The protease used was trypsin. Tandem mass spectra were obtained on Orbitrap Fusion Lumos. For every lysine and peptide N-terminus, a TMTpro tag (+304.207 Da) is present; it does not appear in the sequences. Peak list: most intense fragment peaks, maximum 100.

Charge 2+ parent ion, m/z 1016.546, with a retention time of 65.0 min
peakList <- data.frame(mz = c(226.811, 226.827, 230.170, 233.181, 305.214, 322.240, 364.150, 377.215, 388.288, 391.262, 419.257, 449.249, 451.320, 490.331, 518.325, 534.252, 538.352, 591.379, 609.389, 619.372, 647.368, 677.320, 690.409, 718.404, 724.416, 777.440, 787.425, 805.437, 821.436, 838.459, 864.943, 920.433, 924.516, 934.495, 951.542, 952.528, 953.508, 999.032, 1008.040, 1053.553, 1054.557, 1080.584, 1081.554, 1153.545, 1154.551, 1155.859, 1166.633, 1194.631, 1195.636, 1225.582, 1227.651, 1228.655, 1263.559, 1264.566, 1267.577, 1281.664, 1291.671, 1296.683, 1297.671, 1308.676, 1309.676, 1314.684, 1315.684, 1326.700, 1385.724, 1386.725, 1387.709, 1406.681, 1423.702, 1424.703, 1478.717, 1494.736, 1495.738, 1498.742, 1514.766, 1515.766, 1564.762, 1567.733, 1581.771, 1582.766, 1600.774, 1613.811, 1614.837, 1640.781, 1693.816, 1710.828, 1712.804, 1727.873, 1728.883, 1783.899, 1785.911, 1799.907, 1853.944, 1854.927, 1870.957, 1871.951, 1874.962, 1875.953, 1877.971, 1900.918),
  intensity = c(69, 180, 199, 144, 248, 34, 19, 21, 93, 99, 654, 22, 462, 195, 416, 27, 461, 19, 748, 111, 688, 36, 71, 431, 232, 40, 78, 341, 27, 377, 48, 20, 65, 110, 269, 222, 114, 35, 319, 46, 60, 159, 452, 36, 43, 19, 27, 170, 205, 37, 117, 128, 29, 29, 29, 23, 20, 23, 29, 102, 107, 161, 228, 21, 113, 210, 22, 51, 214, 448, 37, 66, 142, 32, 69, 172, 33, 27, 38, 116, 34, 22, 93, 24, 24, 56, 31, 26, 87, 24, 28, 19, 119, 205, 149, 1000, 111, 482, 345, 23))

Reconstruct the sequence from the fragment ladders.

Since the precursor at m/z 1016.546 has charge 2+, its neutral mass is 2031.077 Da.

From a start of water plus a proton (19.018), the y ions read from the C-terminal end:
y1 451.320: +432.302 = K(+304.21)
y2 538.352: +87.032 = S
y3 609.389: +71.037 = A
y4 724.416: +115.027 = D
y5 838.459: +114.043 = N
y6 951.542: +113.083 = L/I
y7 1080.584: +129.042 = E
y8 1227.651: +147.067 = F
y9 1314.684: +87.033 = S
y10 1385.724: +71.040 = A
y11 1514.766: +129.042 = E
From the final y ion to the full peptide (MH+): 517.32 = a gap (could be G + R, or N + V, after taking off the terminal +304.21, in either order)

b-ion ladder, read starting at the N-terminus, from a single proton (1.007):
b1 419.257: +418.250 = N with the terminal +304.21
b2 518.325: +99.068 = V
b3 647.368: +129.043 = E
b4 718.404: +71.036 = A
b5 805.437: +87.033 = S
b7 1081.554: +276.117 = a gap (could be E + F, in either order)
b8 1194.631: +113.077 = L/I
b9 1308.676: +114.045 = N
b10 1423.702: +115.026 = D
b11 1494.736: +71.034 = A
b12 1581.771: +87.035 = S
From the last b ion to the whole peptide (MH+ - H2O): 432.30 = K(+304.21)

The match is the peptide NVEASFELNDASK. Its calculated mass is 2031.077 Da. The steps do not tell L from I, so the letters chosen there are not shown by the ladders.

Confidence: very high, 99%
Peaks accounted for: 609.389 is y3; 647.368 is b3; 419.257 is b1; 451.320 is y1; 538.352 is y2; 1081.554 is b7; 718.404 is b4; 518.325 is b2; 838.459 is y5; 805.437 is b5; 1008.040 is p-NH3^2+; 951.542 is y6; 305.214 is whole tag; 724.416 is y4; 1315.684 is y9 M+1; 1423.702 is b10; 1195.636 is b8 M+1; 490.331 is a2; 1194.631 is b8; 1314.684 is y9; 1080.584 is y7; 1228.655 is y8 M+1; 1227.651 is y8; 1385.724 is y10; 619.372 is a3; 934.495 is b6-H2O; 1309.676 is b9 M+1; 1308.676 is b9; 391.262 is a1; 787.425 is b5-H2O; 690.409 is a4; 1514.766 is y11; 1494.736 is b11; 1054.557 is a7 M+1; 1406.681 is b10-NH3; 1053.553 is a7; 777.440 is a5; 1581.771 is b12; 1297.671 is y9-NH3; 1166.633 is a8; 821.436 is y5-NH3; 1296.683 is y9-H2O; 591.379 is y3-H2O; 364.150 is internal SFE